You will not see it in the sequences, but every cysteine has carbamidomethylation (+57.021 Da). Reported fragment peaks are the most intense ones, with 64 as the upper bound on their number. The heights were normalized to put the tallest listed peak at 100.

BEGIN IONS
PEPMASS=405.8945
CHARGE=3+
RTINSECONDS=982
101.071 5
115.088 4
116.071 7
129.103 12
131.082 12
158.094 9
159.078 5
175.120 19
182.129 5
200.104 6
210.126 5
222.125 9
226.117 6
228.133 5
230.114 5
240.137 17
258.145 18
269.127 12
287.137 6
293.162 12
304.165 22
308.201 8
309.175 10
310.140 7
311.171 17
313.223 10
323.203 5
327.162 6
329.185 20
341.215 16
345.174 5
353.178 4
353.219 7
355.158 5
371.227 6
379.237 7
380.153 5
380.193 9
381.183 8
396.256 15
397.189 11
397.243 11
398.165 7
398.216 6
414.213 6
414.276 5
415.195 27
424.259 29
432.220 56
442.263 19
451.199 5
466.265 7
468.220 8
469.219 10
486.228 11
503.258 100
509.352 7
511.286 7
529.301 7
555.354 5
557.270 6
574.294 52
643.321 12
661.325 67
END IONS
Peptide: EKALISAAQER
Confidence: 99%
Modifications: none | Monoisotopic mass: 1214.6619 Da | Precursor error: -0.2 ppm | Backbone bonds with an ion: 9 of 10 | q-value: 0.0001 | Protein's organism: Oryctolagus cuniculus
What each peak is: 101.071: immonium Q, 131.082: internal SA-CO, 158.094: y1-NH3, 159.078: internal SA, 175.120: y1, 200.104: internal AQ, 230.114: internal SAA, 240.137: b2-H2O, 258.145: b2, 287.137: y2-NH3, 304.165: y2, 311.171: b3-H2O, 313.223: internal KAL, 329.185: b3, 414.213: y3-H2O, 415.195: y3-NH3, 424.259: b4-H2O, 432.220: y3, 442.263: b4, 486.228: y4-NH3, 503.258: y4, 555.354: b5, 557.270: y5-NH3, 574.294: y5, 643.321: y6-H2O, 661.325: y6

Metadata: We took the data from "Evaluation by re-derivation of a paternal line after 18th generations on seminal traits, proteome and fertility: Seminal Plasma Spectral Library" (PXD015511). This sample is of Oryctolagus cuniculus origin. Recorded for this sample: strain: paternal line R; material: seminal plasma; extract: 1D SDS-PAGE gel slices, in-gel trypsin digest. The proteins had been digested by trypsin. Which instrument? TripleTOF 5600.